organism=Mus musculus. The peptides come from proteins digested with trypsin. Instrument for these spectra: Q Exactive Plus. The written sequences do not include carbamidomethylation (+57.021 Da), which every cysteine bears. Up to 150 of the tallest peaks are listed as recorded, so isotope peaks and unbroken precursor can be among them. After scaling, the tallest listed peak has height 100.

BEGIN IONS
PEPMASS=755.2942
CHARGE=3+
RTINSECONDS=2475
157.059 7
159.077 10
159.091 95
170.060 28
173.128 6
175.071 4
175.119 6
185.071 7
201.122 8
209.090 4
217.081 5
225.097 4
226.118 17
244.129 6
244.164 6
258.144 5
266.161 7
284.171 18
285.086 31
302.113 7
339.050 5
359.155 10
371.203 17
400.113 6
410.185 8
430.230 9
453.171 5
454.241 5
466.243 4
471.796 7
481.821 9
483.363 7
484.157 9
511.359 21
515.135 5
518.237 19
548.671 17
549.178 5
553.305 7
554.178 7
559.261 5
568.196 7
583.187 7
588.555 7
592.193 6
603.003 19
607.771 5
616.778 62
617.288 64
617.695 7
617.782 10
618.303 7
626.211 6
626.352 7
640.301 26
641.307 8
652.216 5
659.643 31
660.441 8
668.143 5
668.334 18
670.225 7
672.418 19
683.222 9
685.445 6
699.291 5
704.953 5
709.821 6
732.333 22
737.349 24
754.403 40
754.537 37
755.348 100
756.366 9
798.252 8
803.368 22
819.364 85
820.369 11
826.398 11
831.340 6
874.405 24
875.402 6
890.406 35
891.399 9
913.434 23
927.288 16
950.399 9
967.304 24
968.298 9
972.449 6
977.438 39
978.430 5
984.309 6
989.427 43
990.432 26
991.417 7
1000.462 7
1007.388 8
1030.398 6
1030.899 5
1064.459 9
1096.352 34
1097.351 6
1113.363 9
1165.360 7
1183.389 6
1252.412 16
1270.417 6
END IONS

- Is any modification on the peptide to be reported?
  Yes. Modification entry: oxidation on M17.

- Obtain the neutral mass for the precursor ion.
  2262.861 Da, found by subtracting 1.00728 from the m/z and multiplying the difference by 3.

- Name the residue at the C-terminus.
  K (lysine).

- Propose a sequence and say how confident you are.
  WDDDAHEDESSSASDVM[Oxidation]SHK [firm]

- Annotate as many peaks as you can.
  159.091 → imm(W)
266.161 → y2-H2O+
284.171 → y2+
302.113 → b2+
371.203 → y3+
410.185 → y7++
453.171 → int DAHE
454.241 → y4-CH4SO+
518.237 → y4+
553.305 → y5-CH4SO+
668.334 → y6-CH4SO+
732.333 → y6+
819.364 → y7+
820.369 → y7+ iso1
826.398 → y8-CH4SO+
831.340 → y15++
890.406 → y8+
913.434 → y9-CH4SO+
977.438 → y9+
1000.462 → y10-CH4SO+
1030.398 → y19-H2O++
1030.899 → y19-H2O++ iso1
1064.459 → y10+
1113.363 → b9+

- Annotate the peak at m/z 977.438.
  The ion y9+ accounts for m/z 977.438: the last 9 residues (SASDVMSHK), charge 1+.

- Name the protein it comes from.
  Rab11 family-interacting protein 1 (Rab11fip1, Q9D620), residues 259 to 278.

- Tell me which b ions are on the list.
  b2 and b9.

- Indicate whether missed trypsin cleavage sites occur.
  Zero.